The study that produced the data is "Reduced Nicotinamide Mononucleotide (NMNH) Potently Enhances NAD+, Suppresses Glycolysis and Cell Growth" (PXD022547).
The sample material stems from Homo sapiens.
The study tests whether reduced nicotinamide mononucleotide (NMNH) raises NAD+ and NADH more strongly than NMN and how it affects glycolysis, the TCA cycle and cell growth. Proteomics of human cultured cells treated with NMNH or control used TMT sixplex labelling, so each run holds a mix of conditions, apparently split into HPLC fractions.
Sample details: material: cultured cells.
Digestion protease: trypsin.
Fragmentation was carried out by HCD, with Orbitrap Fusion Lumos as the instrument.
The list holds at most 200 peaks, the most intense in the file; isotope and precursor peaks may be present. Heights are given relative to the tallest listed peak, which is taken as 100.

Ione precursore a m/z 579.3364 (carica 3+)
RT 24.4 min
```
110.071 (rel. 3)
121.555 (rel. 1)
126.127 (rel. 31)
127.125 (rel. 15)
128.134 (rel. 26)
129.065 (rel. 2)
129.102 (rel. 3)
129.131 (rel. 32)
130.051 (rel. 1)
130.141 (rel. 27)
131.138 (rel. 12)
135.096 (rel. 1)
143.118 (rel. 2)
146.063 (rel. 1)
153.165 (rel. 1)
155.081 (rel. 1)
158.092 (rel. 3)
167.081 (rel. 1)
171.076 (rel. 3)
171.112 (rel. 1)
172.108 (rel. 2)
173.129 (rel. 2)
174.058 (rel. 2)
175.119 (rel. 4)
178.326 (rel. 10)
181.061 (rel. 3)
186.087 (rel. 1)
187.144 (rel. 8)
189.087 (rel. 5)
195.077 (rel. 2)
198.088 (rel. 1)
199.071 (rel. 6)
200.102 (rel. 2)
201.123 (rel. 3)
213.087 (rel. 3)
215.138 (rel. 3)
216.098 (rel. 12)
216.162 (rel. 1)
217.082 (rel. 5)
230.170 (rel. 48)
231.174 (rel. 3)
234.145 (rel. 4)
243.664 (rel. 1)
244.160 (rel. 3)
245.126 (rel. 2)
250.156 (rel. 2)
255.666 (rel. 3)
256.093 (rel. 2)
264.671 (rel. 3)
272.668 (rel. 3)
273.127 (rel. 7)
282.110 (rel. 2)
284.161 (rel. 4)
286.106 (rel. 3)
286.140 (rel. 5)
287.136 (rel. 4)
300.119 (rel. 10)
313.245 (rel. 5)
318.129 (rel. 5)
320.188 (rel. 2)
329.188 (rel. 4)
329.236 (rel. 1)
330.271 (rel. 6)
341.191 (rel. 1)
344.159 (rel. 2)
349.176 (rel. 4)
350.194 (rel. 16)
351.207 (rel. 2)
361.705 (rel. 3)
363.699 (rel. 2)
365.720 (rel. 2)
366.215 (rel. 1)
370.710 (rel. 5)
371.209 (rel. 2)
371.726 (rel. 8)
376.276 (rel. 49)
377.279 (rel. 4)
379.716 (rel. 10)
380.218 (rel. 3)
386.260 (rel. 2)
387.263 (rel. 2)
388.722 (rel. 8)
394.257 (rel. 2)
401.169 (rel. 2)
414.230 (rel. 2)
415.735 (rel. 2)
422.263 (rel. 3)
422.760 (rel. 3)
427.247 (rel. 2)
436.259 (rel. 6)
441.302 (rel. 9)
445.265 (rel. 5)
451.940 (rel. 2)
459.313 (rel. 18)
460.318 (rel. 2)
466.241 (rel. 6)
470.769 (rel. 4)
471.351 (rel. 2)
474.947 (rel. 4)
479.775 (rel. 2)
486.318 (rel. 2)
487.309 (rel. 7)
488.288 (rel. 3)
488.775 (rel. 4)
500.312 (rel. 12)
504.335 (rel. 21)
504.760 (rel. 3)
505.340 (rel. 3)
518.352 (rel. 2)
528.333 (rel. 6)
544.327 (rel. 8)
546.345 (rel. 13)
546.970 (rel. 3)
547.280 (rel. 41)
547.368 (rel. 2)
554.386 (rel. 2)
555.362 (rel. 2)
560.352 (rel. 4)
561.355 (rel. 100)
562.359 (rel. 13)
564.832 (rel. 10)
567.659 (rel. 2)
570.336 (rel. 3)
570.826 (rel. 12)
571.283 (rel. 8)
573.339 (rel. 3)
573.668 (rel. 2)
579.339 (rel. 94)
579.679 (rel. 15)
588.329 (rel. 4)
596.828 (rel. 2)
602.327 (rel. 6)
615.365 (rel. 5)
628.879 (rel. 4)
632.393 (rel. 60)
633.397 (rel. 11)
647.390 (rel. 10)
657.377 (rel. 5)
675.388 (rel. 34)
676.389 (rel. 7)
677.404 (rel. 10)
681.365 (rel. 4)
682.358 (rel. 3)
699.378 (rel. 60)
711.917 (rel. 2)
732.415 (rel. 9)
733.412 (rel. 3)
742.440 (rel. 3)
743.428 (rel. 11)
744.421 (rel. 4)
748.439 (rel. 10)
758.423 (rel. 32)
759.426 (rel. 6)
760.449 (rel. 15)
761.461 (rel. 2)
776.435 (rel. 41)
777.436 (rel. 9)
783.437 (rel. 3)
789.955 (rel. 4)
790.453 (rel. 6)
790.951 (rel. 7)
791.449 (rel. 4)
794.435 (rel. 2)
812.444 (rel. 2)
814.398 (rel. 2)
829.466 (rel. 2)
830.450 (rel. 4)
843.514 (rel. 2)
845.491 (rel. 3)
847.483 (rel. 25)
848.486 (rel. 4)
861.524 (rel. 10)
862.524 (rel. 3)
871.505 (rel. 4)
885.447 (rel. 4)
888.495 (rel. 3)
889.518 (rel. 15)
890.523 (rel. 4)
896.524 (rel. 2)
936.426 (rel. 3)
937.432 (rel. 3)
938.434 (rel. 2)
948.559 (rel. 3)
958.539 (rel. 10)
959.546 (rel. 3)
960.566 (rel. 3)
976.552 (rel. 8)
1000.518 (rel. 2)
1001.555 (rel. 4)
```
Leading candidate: K(+229.16)TSETLSQAGQK(+229.16) (highly likely); alternatively (+229.16)-KTSETLSQAGQK(+229.16) (less likely)
Modified residues: a TMT 6/10/11-plex tag on K1 and a TMT 6/10/11-plex tag on K12 | Calculated mass: 1734.9882 Da | Precursor error: -0.5 ppm | Matched intensity: 70% | Cleavages seen: 10 of 11 | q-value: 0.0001 | Protein: Tumor protein D52 (TPD52, P55327) | Species: Homo sapiens | Precursor neutral mass: 1734.987 Da
Marked peaks, assuming the first: 376.276 y1 | 504.335 y2 | 561.355 y3 | 632.393 y4 | 760.449 y5 | 847.483 y6 | 960.566 y7 | 459.313 b2 | 546.345 b3 | 675.388 b4 | 776.435 b5 | 388.722 b5(2+) | 889.518 b6 | 445.265 b6(2+) | 976.552 b7 | 488.775 b7(2+) | 588.329 b9(2+) | 487.309 y2-NH3 | 244.160 y2-NH3(2+) | 544.327 y3-NH3 | 272.668 y3-NH3(2+) | 615.365 y4-NH3 | 743.428 y5-NH3 | 829.466 y6-H2O | 830.450 y6-NH3 | 415.735 y6-NH3(2+) | 681.365 y11-NH3(2+) | 441.302 b2-H2O | 528.333 b3-H2O | 264.671 b3-H2O(2+) | 657.377 b4-H2O | 329.188 b4-H2O(2+) | 758.423 b5-H2O | 379.716 b5-H2O(2+) | 871.505 b6-H2O | 436.259 b6-H2O(2+) | 958.539 b7-H2O | 479.775 b7-H2O(2+) | 330.271 a1 | 518.352 a3 | 647.390 a4 | 748.439 a5 | 861.524 a6 | 948.559 a7 | 573.339 prec-H2O(3+) | 579.339 prec(3+) | 129.065 AG internal | 158.092 GQ-CO internal | 171.076 TS-H2O internal | 172.108 QA-CO internal | 173.129 LS-CO internal | 186.087 GQ internal | 187.144 TL-CO internal | 189.087 TS internal | 198.088 SQ-H2O internal | 199.071 SE-H2O internal | 200.102 QA internal | 201.123 LS internal | 215.138 TL internal | 216.098 SQ internal | 217.082 SE internal | 287.136 SQA internal | 300.119 TSE-H2O internal | 318.129 TSE internal | 344.159 SQAG internal | 230.170 cleaved tag | 126.127 tag reporter | 127.125 tag reporter | 128.134 tag reporter | 129.131 tag reporter | 130.141 tag reporter | 131.138 tag reporter | 231.174 cleaved tag M+1 | 377.279 y1 M+1 | 380.218 b5-H2O(2+) M+1 | 460.318 b2 M+1 | 505.340 y2 M+1 | 562.359 y3 M+1 | 573.668 prec-H2O(3+) M+1 | 579.679 prec(3+) M+1 | 633.397 y4 M+1 | 676.389 b4 M+1 | 759.426 b5-H2O M+1 | 777.436 b5 M+1 | 848.486 y6 M+1 | 862.524 a6 M+1 | 890.523 b6 M+1 | 959.546 b7-H2O M+1